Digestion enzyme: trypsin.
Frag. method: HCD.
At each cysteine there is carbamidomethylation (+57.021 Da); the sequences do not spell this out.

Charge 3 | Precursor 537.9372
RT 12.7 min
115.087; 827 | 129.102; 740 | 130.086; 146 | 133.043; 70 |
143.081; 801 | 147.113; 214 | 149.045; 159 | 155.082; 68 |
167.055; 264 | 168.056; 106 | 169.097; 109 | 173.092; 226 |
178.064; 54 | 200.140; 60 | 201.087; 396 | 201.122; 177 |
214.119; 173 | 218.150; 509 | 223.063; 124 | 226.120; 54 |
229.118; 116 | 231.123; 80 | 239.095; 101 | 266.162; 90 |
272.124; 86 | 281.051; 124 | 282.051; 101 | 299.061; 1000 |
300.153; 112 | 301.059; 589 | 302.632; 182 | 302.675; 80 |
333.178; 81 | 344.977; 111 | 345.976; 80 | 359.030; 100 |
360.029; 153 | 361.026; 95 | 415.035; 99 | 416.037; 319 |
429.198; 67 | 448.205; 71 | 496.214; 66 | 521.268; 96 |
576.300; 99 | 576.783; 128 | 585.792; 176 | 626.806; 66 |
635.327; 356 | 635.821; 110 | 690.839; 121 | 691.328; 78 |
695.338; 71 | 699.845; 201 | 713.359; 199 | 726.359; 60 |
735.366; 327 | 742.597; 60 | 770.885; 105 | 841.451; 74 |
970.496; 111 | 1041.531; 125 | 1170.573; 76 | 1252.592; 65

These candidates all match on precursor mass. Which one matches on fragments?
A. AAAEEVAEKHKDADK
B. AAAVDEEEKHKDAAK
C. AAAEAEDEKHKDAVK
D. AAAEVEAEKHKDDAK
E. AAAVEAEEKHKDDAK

Chosen: D (AAAEVEAEKHKDDAK). b and y ion matches: 15 for A, 7 for B, 7 for C, 18 for D and 15 for E.

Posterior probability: 99%
Marked peaks: 115.087 [a2] | 129.102 [y1-H2O] | 130.086 [y1-NH3] | 143.081 [b2] | 147.113 [y1] | 173.092 [int(AE-CO)] | 200.140 [y2-H2O] | 201.087 [int(AE)] | 201.122 [y2-NH3] | 214.119 [b3] | 218.150 [y2] | 229.118 [int(EV)] | 266.162 [int(KH)] | 272.124 [int(AAE)] | 300.153 [int(AEV)] | 333.178 [y3] | 429.198 [int(AEVE)] | 448.205 [y4] | 496.214 [int(HKDD)] | 521.268 [y9++] | 576.300 [y5] | 576.783 [y10-H2O++] | 585.792 [y10++] | 626.806 [y11-NH3++] | 635.327 [y11++] | 690.839 [y12-H2O++] | 691.328 [y12-NH3++] | 695.338 [y6-H2O] | 699.845 [y12++] | 713.359 [y6] | 726.359 [y13-H2O++] | 735.366 [y13++] | 770.885 [y14++] | 841.451 [y7] | 970.496 [y8] | 1041.531 [y9] | 1170.573 [y10]